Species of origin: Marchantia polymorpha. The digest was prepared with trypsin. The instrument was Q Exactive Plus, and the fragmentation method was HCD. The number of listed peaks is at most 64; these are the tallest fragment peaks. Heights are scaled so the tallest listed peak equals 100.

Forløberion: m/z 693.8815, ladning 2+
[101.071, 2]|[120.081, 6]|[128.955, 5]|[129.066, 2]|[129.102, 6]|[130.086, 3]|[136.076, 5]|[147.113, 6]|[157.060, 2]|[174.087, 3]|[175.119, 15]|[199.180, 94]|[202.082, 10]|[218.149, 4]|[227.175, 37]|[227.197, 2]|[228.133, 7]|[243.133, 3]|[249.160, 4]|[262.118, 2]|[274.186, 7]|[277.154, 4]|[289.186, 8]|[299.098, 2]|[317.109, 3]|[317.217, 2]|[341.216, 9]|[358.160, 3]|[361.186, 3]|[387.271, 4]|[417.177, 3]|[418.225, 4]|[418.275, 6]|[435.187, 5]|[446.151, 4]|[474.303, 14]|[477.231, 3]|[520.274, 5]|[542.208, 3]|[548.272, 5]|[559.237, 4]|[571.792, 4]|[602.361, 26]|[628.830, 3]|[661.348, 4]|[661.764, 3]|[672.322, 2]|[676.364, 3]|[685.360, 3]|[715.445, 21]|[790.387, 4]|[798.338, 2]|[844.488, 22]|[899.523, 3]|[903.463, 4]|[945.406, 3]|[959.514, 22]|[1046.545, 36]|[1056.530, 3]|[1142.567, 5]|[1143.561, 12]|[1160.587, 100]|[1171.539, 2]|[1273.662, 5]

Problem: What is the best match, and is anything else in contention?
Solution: {"IINSDEIQSIVR": 0.99}

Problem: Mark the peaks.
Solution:
  1160.587 y10
  199.180 a2
  227.175 b2
  1046.545 y9
  602.361 y5
  844.488 y7
  959.514 y8
  715.445 y6
  175.119 y1
  474.303 y4
  1143.561 y10-NH3
  202.082 internal NS
  341.216 b3
  228.133 internal IN
  274.186 y2
  1273.662 y11
  1142.567 y10-H2O
  571.792 y10-H2O++
  446.151 internal NSDE
  387.271 y3
  628.830 y11-NH3++
  174.087 internal NS-CO
  243.133 internal EI
  317.109 internal NSD
  358.160 internal DEI
  101.071 Q immonium
  672.322 b6
  299.098 internal NSD-H2O

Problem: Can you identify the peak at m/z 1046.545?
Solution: The m/z 1046.545 peak is y9, meaning the last 9 residues (SDEIQSIVR), charge 1+.

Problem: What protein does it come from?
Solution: Large ribosomal subunit protein uL4 C-terminal domain-containing protein (AXG93_2779s1090, A0A176W4M1), residues 294 to 305.

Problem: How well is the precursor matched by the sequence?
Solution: Calculation gives m/z 693.8830, hence an error of -2.2 ppm.

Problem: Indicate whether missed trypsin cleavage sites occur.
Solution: Missed cleavages: none.